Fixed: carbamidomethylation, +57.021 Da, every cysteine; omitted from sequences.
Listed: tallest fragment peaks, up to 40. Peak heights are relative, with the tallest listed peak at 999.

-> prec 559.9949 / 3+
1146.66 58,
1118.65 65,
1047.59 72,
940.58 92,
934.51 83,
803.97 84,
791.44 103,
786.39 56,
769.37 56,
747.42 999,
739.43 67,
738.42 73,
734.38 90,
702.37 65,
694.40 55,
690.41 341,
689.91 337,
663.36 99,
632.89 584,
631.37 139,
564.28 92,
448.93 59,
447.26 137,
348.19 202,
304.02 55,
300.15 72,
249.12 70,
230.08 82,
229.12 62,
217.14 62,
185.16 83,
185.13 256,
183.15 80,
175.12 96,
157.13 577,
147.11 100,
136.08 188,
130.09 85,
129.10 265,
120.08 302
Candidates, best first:
  ALDNPARPLVAIVGGSK - 99%
Mods: none | Error: +3.3 ppm | Matched intensity: 73% | Source protein: Phosphoglycerate kinase (pgk, A0ABT6U8R0) | Protein positions: 177-193
Ion assignments: 129.10 y1-H2O, 130.09 y1-NH3, 147.11 y1, 157.13 a2, 185.13 b2, 229.12 int(LD), 230.08 int(DN), 300.15 b3, 348.19 y4, 447.26 y5, 564.28 b6-H2O, 631.37 y7, 632.89 y13²⁺, 689.91 y14²⁺, 690.41 y14²⁺ 13C, 694.40 b14²⁺, 738.42 y15-H2O²⁺, 747.42 y15²⁺, 803.97 y16²⁺, 940.58 y10, 1047.59 b10

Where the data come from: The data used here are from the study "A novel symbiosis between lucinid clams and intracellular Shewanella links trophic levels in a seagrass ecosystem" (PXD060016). Sample details: organism: Loripes orbiculatus with symbionts (Candidatus Thiodiazotropha taylori, Shewanella sp.); material: gill tissue; setting: intertidal seagrass sediment. Enzyme used for proteolysis: trypsin. Acquisition: HCD on Q Exactive HF.